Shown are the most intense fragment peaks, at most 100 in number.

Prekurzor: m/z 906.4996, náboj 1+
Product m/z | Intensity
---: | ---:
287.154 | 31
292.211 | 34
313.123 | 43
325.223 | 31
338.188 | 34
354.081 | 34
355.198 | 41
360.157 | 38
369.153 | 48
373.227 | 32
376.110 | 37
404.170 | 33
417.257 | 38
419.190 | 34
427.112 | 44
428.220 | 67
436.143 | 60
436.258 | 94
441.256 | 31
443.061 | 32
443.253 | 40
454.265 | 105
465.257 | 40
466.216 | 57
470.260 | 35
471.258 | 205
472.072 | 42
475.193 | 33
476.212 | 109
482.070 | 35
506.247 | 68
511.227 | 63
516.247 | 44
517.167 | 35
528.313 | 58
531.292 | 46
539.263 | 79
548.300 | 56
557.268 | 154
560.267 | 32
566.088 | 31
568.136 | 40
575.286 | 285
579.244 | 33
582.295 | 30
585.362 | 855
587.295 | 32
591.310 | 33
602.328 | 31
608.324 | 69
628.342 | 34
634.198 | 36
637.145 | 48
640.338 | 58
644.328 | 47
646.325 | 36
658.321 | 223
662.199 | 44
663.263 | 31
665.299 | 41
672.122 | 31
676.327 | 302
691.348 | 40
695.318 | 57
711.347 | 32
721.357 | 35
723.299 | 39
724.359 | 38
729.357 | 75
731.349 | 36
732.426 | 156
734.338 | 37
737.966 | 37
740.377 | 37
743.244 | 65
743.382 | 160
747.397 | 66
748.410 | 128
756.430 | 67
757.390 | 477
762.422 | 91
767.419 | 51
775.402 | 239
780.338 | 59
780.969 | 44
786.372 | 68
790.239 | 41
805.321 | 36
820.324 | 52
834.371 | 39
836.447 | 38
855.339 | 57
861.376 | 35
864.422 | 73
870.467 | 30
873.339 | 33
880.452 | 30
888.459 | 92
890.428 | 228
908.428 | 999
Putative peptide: SSFPGVTVI
Estimated confidence: 0.99
Modified residues: none
Formula: C42H67N9O13
Precursor mass error: +7.2 ppm
Bond coverage: 7 of 8
Protein match: tRNA wybutosine-synthesizing protein 4 (LCMT2, O60294)
Taxon: Homo sapiens
Observed mass: 905.492 Da
Annotated peaks: 585.36: y6, 757.39: b8-H2O, 676.33: b7, 575.29: b6, 775.40: b8, 658.32: b7-H2O, 732.43: y7, 557.27: b6-H2O, 476.21: b5, 454.27: internal PGVTV, 747.40: a8, 355.20: internal PGVT, 419.19: b4

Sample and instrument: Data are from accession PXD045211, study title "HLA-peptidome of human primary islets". The material is from Homo sapiens. Recorded for this sample: material: pancreatic islets; clinical group: non-diabetic donor; treatment: none (untreated); extract: HLA class I-bound peptides (W6/32 immunoprecipitation). The peptides were not produced by a protease digestion step. The instrument was timsTOF SCP.